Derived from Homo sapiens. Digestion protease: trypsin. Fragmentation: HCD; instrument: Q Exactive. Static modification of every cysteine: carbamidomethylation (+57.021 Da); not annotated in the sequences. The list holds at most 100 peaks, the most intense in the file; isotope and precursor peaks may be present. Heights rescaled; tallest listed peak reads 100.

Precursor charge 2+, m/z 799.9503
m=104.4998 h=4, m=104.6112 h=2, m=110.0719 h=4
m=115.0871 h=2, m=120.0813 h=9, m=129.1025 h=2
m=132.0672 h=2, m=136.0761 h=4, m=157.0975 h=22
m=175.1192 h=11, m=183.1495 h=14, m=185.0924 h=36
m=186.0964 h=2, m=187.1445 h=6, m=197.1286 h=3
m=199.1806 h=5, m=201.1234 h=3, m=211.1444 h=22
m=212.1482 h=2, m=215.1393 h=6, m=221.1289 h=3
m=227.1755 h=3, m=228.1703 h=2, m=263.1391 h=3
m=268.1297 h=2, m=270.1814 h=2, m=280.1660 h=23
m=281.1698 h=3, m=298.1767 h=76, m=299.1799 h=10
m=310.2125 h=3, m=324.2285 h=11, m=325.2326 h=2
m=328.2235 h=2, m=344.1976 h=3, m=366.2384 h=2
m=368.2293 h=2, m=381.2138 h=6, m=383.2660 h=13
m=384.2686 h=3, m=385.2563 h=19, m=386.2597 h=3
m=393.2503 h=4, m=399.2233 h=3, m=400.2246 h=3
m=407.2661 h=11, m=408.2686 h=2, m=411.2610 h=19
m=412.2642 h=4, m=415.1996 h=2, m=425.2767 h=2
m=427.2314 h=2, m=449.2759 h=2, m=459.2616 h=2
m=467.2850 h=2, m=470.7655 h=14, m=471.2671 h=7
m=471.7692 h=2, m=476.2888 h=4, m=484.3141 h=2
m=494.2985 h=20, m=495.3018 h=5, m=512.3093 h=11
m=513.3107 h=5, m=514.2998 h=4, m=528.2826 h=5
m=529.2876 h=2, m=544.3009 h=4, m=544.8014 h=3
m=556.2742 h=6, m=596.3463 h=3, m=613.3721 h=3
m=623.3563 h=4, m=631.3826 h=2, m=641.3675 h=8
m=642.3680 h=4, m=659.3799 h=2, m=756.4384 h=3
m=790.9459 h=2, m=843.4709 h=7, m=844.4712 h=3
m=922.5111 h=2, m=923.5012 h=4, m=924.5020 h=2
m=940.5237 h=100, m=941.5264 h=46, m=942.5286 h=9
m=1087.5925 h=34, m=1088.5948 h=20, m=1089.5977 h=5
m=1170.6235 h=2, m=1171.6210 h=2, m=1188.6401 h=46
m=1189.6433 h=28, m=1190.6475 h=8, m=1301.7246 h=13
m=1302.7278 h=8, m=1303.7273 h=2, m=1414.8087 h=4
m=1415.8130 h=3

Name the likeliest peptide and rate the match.
SPLLTFPSK[GG]EPLR
Match confidence: confident

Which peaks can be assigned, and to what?
120.0813 = immonium F | 157.0975 = a2 | 175.1192 = y1 | 183.1495 = int(PL-CO) | 185.0924 = b2 | 186.0964 = b2 M+1 | 187.1445 = int(LT-CO) | 197.1286 = int(LT-H2O) | 199.1806 = int(LL-CO) | 211.1444 = int(PL) | 212.1482 = int(PL) M+1 | 215.1393 = int(LT) | 227.1755 = int(LL) | 270.1814 = a3 | 280.1660 = b3-H2O | 281.1698 = b3-H2O M+1 | 298.1767 = b3 | 299.1799 = b3 M+1 | 310.2125 = int(LLT-H2O) | 324.2285 = int(PLL) | 325.2326 = int(PLL) M+1 | 328.2235 = int(LLT) | 368.2293 = y3-NH3 | 383.2660 = a4 | 384.2686 = a4 M+1 | 385.2563 = y3 | 386.2597 = y3 M+1 | 393.2503 = b4-H2O | 411.2610 = b4 | 412.2642 = b4 M+1 | 425.2767 = int(PLLT) | 427.2314 = int(PSK[GG]) | 459.2616 = int(LTFP) | 470.7655 = y7++ | 471.2671 = y7++ M+1 | 471.7692 = y7++ M+2 | 484.3141 = a5 | 494.2985 = b5-H2O | 495.3018 = b5-H2O M+1 | 512.3093 = b5 | 513.3107 = b5 M+1 | 514.2998 = y4 | 544.3009 = y8++ | 544.8014 = y8++ M+1 | 556.2742 = int(PSK[GG]E) | 631.3826 = a6 | 641.3675 = b6-H2O | 642.3680 = b6-H2O M+1 | 659.3799 = b6 | 756.4384 = b7 | 790.9459 = precursor-H2O++ | 843.4709 = b8 | 844.4712 = b8 M+1 | 922.5111 = y7-H2O | 923.5012 = y7-NH3 | 924.5020 = y7-NH3 M+1 | 940.5237 = y7 | 941.5264 = y7 M+1 | 942.5286 = y7 M+2 | 1087.5925 = y8 | 1088.5948 = y8 M+1 | 1089.5977 = y8 M+2 | 1170.6235 = y9-H2O | 1171.6210 = y9-NH3 | 1188.6401 = y9 | 1189.6433 = y9 M+1 | 1190.6475 = y9 M+2 | 1301.7246 = y10 | 1302.7278 = y10 M+1 | 1303.7273 = y10 M+2 | 1414.8087 = y11 | 1415.8130 = y11 M+1

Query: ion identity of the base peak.
Peak m/z 940.5237 -> y7: the last 7 residues (PSKEPLR), charge 1+.

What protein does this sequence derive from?
Phosphatidylinositol 4-kinase alpha (PI4KA, P42356), residues 830 to 842.

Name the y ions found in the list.
y1, y3, y4, y7, y8, y9, y10 and y11.

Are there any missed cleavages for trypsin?
Zero missed sites.